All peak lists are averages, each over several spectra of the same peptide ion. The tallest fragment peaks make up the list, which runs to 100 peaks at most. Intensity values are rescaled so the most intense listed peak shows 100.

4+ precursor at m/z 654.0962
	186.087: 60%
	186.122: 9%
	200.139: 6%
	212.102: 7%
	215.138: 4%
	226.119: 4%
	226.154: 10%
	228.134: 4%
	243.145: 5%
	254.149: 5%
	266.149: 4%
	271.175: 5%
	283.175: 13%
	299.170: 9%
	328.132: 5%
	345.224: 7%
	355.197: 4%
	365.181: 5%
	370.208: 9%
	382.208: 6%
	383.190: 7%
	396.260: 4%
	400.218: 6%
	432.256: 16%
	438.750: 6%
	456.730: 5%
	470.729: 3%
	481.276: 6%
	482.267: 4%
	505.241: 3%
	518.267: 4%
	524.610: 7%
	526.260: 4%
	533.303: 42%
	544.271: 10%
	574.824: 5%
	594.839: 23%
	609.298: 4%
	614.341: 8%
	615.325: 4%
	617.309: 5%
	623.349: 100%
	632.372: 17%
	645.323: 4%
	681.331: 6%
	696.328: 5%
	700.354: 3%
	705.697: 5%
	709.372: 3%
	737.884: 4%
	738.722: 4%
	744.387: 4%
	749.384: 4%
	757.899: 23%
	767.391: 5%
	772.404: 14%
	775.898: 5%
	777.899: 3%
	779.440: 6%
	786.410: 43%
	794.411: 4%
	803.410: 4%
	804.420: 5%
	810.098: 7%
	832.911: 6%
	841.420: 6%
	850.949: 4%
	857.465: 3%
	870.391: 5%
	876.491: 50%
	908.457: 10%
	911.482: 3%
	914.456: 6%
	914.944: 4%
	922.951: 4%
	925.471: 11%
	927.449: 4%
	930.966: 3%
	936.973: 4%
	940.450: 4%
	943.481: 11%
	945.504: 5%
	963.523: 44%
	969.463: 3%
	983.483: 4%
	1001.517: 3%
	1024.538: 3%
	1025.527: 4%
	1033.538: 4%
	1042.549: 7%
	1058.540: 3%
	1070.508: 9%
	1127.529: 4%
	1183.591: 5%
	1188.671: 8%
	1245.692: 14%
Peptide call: ANITVNK[Carboxymethyl]NSVPNDPKSPFVTSGIR (99%)
Modifications: carboxymethylation on K7
Formula: C113H185N33O38
Theoretical neutral mass: 2612.3558 Da
Cleavages seen: 15 of 23
Taxon: Escherichia coli
Peaks accounted for: 186.087: b2 | 200.139: internal NI-CO | 212.102: internal PN | 215.138: internal IT | 226.154: internal PK | 228.134: internal NI | 271.175: a3 | 299.170: b3 | 345.224: y3 | 382.208: b4-H2O | 383.190: b4-NH3 | 400.218: b4 | 432.256: y4 | 438.750: y8^2+ | 481.276: b5-H2O | 482.267: y9^2+ | 533.303: y5 | 594.839: y11^2+ | 632.372: y6 | 705.697: y19^3+ | 709.372: y13^2+ | 738.722: y20^3+ | 749.384: y14-NH3^2+ | 757.899: y14^2+ | 772.404: y21^3+ | 779.440: y7 | 810.098: y22^3+ | 850.949: y16^2+ | 876.491: y8 | 963.523: y9 | 983.483: b9-NH3 | 1188.671: y11

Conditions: The sample derives from Escherichia coli. For these spectra the fragmentation method was HCD.